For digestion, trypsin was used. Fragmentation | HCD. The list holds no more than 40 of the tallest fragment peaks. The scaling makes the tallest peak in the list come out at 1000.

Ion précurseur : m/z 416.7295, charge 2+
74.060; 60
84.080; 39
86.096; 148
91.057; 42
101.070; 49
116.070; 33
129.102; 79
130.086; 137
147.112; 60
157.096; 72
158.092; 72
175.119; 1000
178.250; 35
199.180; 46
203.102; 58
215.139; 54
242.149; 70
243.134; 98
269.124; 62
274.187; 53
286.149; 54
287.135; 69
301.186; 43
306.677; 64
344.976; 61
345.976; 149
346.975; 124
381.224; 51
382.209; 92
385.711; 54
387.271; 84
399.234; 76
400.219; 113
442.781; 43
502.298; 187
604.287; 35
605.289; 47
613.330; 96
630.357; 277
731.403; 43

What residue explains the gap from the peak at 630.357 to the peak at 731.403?
The residue matching the gap of 101.046 is threonine (T), residue mass 101.048.

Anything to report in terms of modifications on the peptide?
No, none.

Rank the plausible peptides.
TTQDIVR
Confidence: confident, 99%

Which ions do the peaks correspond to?
74.060 = a1, 86.096 = Imm-L/I, 101.070 = Imm-Q, 158.092 = y1-NH3, 175.119 = y1, 203.102 = b2, 274.187 = y2, 306.677 = y5-H2O++, 387.271 = y3, 502.298 = y4, 613.330 = y5-NH3, 630.357 = y5, 731.403 = y6

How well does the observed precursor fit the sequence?
m/z (calc) = 416.7298; error = -0.7 ppm.

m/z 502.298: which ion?
Assignment for m/z 502.298: y4, i.e. the last 4 residues (DIVR), charge 1+.